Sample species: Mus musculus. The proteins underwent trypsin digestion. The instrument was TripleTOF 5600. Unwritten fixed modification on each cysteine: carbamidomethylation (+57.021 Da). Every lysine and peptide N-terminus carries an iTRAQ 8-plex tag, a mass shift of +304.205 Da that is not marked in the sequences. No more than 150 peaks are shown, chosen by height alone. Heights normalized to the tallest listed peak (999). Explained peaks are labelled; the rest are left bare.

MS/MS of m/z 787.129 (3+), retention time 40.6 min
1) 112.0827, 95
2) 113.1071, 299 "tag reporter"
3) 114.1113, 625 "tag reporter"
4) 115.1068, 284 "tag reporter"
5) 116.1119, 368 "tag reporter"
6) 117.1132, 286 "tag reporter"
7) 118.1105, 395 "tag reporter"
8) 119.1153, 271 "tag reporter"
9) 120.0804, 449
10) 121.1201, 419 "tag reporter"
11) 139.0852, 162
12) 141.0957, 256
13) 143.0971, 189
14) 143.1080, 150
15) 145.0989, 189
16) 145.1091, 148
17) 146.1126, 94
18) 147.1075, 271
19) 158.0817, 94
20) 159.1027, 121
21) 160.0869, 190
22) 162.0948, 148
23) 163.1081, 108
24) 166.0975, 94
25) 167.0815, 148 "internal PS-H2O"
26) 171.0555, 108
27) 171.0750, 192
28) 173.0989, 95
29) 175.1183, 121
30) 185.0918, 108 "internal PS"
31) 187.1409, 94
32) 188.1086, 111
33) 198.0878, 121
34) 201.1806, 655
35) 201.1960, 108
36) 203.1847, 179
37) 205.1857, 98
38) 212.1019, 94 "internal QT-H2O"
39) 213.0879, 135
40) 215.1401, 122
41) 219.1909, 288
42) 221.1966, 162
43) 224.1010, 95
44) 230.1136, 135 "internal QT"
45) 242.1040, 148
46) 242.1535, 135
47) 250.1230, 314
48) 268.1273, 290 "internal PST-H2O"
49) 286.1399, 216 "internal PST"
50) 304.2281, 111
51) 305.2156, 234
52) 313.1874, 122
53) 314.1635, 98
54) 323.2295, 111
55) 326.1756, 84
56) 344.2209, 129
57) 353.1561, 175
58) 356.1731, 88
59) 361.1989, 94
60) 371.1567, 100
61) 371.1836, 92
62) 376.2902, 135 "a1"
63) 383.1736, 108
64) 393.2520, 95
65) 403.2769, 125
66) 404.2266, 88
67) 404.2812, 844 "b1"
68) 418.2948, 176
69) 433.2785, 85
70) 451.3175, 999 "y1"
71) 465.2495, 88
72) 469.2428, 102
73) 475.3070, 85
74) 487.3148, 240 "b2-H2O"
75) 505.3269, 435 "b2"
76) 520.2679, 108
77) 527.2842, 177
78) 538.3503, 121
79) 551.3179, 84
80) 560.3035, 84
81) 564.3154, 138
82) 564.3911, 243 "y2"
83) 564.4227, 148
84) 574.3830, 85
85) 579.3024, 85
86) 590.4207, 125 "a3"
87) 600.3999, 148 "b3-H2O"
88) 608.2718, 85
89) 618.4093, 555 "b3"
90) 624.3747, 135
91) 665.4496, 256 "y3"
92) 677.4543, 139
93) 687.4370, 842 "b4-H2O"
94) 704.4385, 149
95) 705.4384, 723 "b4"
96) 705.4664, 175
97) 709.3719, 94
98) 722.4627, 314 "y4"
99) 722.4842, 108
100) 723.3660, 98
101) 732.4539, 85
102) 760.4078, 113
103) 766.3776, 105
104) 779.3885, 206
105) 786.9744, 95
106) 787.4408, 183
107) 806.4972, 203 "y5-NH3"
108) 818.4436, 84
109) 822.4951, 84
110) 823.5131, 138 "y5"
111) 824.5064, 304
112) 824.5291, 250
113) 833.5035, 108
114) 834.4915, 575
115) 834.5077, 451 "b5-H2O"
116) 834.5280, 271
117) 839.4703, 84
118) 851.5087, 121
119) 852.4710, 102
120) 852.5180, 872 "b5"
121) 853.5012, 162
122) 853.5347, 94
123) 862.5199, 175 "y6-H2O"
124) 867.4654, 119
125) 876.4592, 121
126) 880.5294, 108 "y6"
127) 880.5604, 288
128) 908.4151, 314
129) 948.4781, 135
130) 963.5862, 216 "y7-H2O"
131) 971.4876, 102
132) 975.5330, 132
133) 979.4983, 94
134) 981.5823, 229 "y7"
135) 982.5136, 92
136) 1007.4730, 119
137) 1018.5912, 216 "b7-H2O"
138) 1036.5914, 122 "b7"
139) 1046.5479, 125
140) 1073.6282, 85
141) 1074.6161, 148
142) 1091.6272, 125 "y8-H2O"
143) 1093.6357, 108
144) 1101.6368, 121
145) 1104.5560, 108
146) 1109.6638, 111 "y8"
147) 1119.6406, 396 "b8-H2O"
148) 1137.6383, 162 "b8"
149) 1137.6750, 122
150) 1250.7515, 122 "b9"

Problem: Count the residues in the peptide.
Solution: Residue count: 17.

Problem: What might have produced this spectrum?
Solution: VTLSFPSTLQTGTGTLK (prob. 99%)

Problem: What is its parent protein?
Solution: Puromycin-sensitive aminopeptidase (Npepps, Q11011), residues 130 to 146.

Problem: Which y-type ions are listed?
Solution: y1, y2, y3, y4, y5, y6, y7 and y8.

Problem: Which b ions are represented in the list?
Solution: b1, b2, b3, b4, b5, b7, b8 and b9.

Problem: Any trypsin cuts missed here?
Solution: There are none.